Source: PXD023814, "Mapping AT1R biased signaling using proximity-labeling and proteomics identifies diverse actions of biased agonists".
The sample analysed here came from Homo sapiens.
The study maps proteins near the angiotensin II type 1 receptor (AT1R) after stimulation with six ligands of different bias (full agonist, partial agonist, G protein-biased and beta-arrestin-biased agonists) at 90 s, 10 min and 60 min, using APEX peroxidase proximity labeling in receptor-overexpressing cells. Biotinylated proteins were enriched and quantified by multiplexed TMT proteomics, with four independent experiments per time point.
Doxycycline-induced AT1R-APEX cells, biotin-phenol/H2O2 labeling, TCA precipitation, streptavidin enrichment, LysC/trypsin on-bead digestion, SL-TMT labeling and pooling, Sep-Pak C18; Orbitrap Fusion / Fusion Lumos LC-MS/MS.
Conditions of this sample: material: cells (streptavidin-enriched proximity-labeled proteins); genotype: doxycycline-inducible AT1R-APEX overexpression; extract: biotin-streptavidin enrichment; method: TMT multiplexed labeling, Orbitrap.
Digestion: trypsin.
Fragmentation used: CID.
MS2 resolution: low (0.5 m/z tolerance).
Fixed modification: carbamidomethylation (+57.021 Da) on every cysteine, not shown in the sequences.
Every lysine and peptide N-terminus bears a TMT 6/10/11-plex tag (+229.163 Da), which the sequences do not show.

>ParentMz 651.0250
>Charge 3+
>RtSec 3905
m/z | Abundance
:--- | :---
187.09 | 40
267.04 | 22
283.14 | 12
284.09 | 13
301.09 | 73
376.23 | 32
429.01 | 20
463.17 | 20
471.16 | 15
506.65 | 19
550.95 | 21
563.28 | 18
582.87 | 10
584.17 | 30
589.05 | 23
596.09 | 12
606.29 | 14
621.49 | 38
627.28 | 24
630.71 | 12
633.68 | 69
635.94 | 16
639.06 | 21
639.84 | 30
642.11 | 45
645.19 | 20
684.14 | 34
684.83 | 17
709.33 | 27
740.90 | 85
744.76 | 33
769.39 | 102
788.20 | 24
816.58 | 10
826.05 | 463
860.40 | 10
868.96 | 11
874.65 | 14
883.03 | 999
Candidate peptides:
1) FQEHLQLQNLGINPA	99%
PTMs: only the fixed ones
Chemical formula: C85[13C]4H140N23[15N]O25
Theoretical neutral mass: 1950.0526 Da
Share of listed intensity explained: 75%
Backbone bonds with an ion: 6 of 14
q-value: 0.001
Protein's organism: Homo sapiens
Precursor neutral mass: 1950.053 Da
Peptide ends: one end was not made by the enzyme
Order not fixed by the main ion series: F1-Q8, P14-A15
Assignments:
* 187.09 = y2
* 301.09 = y3
* 584.17 = y6
* 627.28 = b8^2
* 645.19 = precursor-H2O^3
* 684.14 = b9^2
* 740.90 = b10^2
* 769.39 = b11^2
* 826.05 = b12^2
* 883.03 = b13^2